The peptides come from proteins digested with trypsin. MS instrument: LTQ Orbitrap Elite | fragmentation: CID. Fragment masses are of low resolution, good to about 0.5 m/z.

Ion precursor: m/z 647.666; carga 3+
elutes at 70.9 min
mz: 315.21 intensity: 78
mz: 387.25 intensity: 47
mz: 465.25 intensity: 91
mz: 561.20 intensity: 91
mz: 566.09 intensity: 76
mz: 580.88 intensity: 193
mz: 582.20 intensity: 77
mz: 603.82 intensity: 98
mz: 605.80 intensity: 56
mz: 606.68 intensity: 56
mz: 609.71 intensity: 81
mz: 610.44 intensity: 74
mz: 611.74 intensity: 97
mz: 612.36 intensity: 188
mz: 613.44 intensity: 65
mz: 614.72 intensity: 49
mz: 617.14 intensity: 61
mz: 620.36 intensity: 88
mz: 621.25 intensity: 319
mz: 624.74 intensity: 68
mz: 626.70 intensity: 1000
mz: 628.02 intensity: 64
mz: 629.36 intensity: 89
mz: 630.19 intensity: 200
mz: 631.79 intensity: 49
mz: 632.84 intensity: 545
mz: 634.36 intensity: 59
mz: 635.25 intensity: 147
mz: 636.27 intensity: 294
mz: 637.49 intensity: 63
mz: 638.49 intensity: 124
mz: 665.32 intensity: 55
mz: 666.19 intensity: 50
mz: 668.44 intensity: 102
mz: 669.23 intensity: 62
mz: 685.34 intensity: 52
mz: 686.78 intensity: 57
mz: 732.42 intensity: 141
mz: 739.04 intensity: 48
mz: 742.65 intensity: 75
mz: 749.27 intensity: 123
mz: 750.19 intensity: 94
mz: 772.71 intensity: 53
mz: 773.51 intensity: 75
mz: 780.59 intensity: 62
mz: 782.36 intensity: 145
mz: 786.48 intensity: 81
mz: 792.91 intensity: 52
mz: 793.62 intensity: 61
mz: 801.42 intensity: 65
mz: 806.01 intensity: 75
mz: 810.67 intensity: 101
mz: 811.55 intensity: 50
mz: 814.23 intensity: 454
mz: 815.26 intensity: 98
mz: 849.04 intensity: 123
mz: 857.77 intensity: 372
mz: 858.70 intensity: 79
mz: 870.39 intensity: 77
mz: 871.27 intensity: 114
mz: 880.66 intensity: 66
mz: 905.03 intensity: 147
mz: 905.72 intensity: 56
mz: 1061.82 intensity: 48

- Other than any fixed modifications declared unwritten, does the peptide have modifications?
  Yes, as follows: oxidation on M16.

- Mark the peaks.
  465.25 [y4+], 612.36 [y5+], 749.27 [y6+], 561.20 [y10++], 611.74 [y11++], 668.44 [y12++], 814.23 [y14++], 870.39 [y15++], 580.88 [y15+++], 609.71 [y16+++], 315.21 [b3+], 1061.82 [b10+], 739.04 [b13++], 905.03 [y16-H2O++], 732.42 [y13++ or y6-NH3+], 613.44 [y5+ isotope]

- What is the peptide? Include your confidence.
  NSIYKLTGAIMHFGNM(+15.99)K
Confidence: very likely, 90%
Alternatives: -

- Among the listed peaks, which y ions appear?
  y4, y5, y6, y10, y11, y12, y14, y15 and y16.